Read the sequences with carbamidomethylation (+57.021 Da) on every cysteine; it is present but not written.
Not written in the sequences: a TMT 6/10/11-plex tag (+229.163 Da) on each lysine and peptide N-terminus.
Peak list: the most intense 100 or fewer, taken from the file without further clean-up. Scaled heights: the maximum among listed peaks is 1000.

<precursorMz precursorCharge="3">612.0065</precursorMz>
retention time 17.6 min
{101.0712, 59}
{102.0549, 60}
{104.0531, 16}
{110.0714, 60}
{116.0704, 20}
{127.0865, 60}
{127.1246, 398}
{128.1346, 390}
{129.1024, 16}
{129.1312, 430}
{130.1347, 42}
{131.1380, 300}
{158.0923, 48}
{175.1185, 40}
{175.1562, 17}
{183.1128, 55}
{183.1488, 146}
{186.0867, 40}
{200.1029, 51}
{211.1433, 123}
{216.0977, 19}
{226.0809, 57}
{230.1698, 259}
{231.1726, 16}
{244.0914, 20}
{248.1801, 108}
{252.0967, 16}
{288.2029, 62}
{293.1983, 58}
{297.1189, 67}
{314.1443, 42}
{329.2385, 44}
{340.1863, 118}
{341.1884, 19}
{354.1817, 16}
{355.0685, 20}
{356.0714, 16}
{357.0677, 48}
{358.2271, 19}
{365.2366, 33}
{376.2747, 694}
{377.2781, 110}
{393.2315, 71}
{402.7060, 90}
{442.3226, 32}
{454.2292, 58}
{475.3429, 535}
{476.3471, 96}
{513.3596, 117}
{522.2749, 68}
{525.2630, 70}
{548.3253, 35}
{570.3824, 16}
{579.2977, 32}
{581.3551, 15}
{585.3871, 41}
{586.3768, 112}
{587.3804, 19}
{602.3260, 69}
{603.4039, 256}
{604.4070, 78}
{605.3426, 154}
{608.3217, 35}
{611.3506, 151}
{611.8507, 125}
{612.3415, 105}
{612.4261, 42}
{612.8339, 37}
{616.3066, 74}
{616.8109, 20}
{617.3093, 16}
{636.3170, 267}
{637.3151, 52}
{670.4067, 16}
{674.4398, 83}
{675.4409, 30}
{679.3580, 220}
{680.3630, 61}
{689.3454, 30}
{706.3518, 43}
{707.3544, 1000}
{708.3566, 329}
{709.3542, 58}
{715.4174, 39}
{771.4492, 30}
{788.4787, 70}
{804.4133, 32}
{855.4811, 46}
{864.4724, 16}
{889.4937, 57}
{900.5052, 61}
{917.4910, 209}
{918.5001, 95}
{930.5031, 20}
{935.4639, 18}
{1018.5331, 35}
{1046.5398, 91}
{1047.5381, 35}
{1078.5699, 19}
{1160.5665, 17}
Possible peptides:
1. YEGGAPLENAQVK, probability 0.99
Mods: only the fixed ones
Theoretical neutral mass: 1833.0038 Da
Mass error: -3.3 ppm
Backbone bonds with an ion: 12 of 12
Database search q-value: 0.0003
Protein match: Phosphoglucosamine mutase (glmM, A0A5P6NEL9)
Observed mass: 1832.998 Da
Order taken from the database: none
Peak assignments:
imm(Q) 101.0712
imm(E) 102.0549
tag reporter 127.1246
tag reporter 128.1346
tag reporter 129.1312
tag reporter 130.1347
tag reporter 131.1380
int NA-CO 158.0923
int PL-CO 183.1488
int NA 186.0867
int AQ 200.1029
int PL 211.1433
int EN-CO 216.0977
int EN-H2O 226.0809
cleaved tag 230.1698
cleaved tag isotope 231.1726
int EN 244.0914
int NAQ 314.1443
int PLE 340.1863
int PLE isotope 341.1884
a1 365.2366
y1 376.2747
y1 isotope 377.2781
b1 393.2315
int PLEN 454.2292
y2 475.3429
y2 isotope 476.3471
b2 522.2749
int PLENA 525.2630
b3 579.2977
y3-H2O 585.3871
y3-NH3 586.3768
y3-NH3 isotope 587.3804
y3 603.4039
y3 isotope 604.4070
a4 608.3217
b4 636.3170
b4 isotope 637.3151
y4 674.4398
y4 isotope 675.4409
a5 679.3580
a5 isotope 680.3630
b5-H2O 689.3454
b5 707.3544
b5 isotope 708.3566
b5 2nd isotope 709.3542
y5-NH3 771.4492
y5 788.4787
b6 804.4133
a7 889.4937
y6-NH3 900.5052
b7 917.4910
b7 isotope 918.5001
a8 1018.5331
b8 1046.5398
b8 isotope 1047.5381
b9 1160.5665

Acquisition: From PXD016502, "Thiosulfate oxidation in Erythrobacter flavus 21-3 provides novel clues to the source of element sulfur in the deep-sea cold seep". Sample source (organism): Qipengyuania flava. Experimental condition: strain: 21-3; genome: CP032228; material: cells; genotype: wild type; medium: 2216E marine broth in artificial seawater. The protease here was trypsin. Instrument and fragmentation method: Q Exactive Plus, HCD.